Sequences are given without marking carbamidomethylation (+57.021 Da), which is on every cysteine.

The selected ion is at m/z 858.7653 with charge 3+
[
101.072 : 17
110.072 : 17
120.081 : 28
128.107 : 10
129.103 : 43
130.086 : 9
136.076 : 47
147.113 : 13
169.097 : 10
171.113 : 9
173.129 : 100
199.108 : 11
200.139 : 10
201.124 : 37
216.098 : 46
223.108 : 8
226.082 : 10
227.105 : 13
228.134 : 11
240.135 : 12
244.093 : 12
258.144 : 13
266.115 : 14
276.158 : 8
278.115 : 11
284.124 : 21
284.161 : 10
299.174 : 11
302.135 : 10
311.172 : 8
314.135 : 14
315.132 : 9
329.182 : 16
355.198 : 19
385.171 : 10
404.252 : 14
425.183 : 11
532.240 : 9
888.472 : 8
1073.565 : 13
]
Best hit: TVTNLASYNFYNLNANEQIKEK
Probability: 90%
Alternative assignments: none found
Modified residues: none
Molecular formula: C114H176N30O38
Theoretical neutral mass: 2573.2762 Da
Share of listed intensity explained: 73%
Cleavages seen: 6 of 21
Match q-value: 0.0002
From protein: serine C-palmitoyltransferase (NCU06870, Q7S0A8)
Position in protein: 124-145
Protein's organism: Neurospora crassa
Annotated peaks: {"imm Q": 101.072, "imm F": 120.081, "y1-H2O": 129.103, "y1-NH3": 130.086, "imm Y": 136.076, "y1": 147.113, "a2": 173.129, "internal-NL-CO": 200.139, "b2": 201.124, "internal-TN": 216.098, "internal-NE-H2O": 226.082, "internal-NL": 228.134, "internal-NE": 244.093, "y2-H2O": 258.144, "y2": 276.158, "internal-YN": 278.115, "b3-H2O": 284.161, "internal-NLA": 299.174, "internal-TNL-H2O": 311.172, "internal-ANE": 315.132, "internal-TNL": 329.182, "y3": 404.252, "internal-YNF": 425.183, "y7": 888.472, "y9": 1073.565}

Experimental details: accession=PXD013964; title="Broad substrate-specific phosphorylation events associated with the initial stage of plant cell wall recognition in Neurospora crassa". The biological source of the sample is Neurospora crassa. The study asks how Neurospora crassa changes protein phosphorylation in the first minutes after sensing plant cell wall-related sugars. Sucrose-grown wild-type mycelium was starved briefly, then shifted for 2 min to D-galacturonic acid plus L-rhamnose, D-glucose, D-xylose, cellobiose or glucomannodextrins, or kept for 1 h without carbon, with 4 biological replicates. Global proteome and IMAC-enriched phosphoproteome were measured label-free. Cleavage enzyme: trypsin. MS/MS acquired on Q Exactive.